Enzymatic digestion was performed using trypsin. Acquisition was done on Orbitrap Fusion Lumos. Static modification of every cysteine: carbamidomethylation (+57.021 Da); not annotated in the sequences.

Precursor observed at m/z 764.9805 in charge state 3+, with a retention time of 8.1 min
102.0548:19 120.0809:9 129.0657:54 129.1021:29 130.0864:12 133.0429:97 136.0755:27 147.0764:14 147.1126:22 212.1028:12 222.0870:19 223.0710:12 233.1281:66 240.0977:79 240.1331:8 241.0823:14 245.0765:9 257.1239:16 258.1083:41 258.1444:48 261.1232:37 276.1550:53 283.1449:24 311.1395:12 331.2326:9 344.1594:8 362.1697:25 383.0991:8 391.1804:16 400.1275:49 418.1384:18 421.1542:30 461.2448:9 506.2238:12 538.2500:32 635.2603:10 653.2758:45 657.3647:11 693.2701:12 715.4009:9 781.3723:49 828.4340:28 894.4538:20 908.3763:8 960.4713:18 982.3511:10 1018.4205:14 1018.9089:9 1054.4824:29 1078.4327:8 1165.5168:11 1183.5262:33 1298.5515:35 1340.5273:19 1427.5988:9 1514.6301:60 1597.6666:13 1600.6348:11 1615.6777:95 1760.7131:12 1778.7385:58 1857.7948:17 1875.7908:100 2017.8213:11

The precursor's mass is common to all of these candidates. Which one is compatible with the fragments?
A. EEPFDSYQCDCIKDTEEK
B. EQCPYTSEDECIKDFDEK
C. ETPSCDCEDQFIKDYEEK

The answer is B.

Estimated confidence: very high
Fragment ions: a1 = 102.0548, F immonium = 120.0809, y1-H2O = 129.1021, y1-NH3 = 130.0864, C(cam) immonium = 133.0429, Y immonium = 136.0755, y1 = 147.1126, internal PY-CO = 233.1281, b2-H2O = 240.0977, b2-NH3 = 241.0823, internal ED = 245.0765, b2 = 258.1083, y2-H2O = 258.1444, internal PY = 261.1232, y2 = 276.1550, internal PYT-H2O = 344.1594, internal PYT = 362.1697, y3 = 391.1804, b3-H2O = 400.1275, b3 = 418.1384, internal CPY = 421.1542, internal KDFD = 506.2238, y4 = 538.2500, y5-H2O = 635.2603, y5 = 653.2758, internal PYTSED = 693.2701, y6 = 781.3723, y7 = 894.4538, y16²⁺ = 1018.4205, y8 = 1054.4824, y9-H2O = 1165.5168, y9 = 1183.5262, y10 = 1298.5515, y11 = 1427.5988, y12 = 1514.6301, y13-H2O = 1597.6666, y13 = 1615.6777, y14 = 1778.7385, y15-H2O = 1857.7948, y15 = 1875.7908, y16-H2O = 2017.8213